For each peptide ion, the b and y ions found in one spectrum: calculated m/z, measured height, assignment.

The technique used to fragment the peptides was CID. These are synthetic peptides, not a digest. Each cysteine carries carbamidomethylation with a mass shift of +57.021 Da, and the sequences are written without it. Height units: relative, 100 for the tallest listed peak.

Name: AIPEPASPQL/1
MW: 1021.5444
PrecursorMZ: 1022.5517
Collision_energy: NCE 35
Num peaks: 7
357.213 7 y3
444.245 4 y4
579.314 1 b6
612.335 42 y6
666.346 15 b7
838.430 100 y8
891.457 4 b9

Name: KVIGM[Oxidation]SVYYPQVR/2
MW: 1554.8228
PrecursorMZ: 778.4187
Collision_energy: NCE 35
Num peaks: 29
228.171 1 b2
274.187 2 y2
341.255 8 b3
398.276 4 b4
402.246 2 y3
413.216 1 y6++
499.299 88 y4
545.312 6 b5
579.784 2 y9++
608.295 3 y10++
632.344 8 b6
641.829 2 b11++
662.362 57 y5
664.837 7 y11++
691.363 2 b12++
714.371 66 y12++
731.412 19 b7
825.425 100 y6
894.475 16 b8
924.494 27 y7
1011.526 51 y8
1057.539 37 b9
1154.591 2 b10
1158.561 9 y9
1215.583 39 y10
1282.650 2 b11
1328.667 28 y11
1381.718 7 b12
1427.735 9 y12

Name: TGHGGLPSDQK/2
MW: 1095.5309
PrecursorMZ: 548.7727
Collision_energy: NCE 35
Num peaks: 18
275.171 14 y2
296.135 9 b3
353.157 4 b4
390.198 1 y3
410.178 2 b5
469.738 100 y9++
475.720 2 b10++
477.230 2 y4
498.249 4 y10++
523.262 25 b6
574.283 23 y5
620.315 1 b7
687.367 3 y6
707.347 1 b8
744.389 10 y7
801.410 29 y8
822.374 35 b9
950.433 4 b10